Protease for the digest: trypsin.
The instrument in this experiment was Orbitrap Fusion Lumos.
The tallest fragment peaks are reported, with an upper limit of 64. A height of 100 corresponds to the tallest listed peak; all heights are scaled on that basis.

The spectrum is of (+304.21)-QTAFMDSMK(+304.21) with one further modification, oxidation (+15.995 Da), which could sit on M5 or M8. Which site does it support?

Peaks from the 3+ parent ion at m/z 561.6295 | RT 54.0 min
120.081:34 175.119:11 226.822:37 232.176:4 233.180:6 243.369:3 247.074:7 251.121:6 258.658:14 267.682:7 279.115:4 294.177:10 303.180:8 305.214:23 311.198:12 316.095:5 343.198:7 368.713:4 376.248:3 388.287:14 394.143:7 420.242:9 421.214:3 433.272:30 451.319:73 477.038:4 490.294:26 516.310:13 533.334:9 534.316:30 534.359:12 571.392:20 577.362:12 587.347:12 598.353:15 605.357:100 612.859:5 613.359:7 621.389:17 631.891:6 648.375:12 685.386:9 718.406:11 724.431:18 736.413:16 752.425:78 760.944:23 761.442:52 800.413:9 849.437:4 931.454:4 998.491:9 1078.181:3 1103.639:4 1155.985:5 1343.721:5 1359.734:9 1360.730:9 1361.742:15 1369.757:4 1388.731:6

M8 bears the modification, and the peptide is (+304.21)-QTAFMDSM(+15.99)K(+304.21). M8, not M5, is consistent with y2 at 598.353, y4 at 800.413 and b6 at 998.491.

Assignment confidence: 0.99
Annotation:
* 120.081 = immonium F
* 247.074 = internal MD
* 251.121 = internal FM-CO
* 279.115 = internal FM
* 305.214 = cleaved tag
* 311.198 = y3-CH4SO(2+)
* 343.198 = y3(2+)
* 394.143 = internal FMD
* 433.272 = b1
* 451.319 = y1
* 516.310 = b2-H2O
* 534.316 = b2
* 534.359 = y2-CH4SO
* 577.362 = a3
* 587.347 = b3-H2O
* 598.353 = y2
* 605.357 = b3
* 621.389 = y3-CH4SO
* 685.386 = y3
* 724.431 = a4
* 736.413 = y4-CH4SO
* 752.425 = b4
* 800.413 = y4
* 931.454 = y5
* 998.491 = b6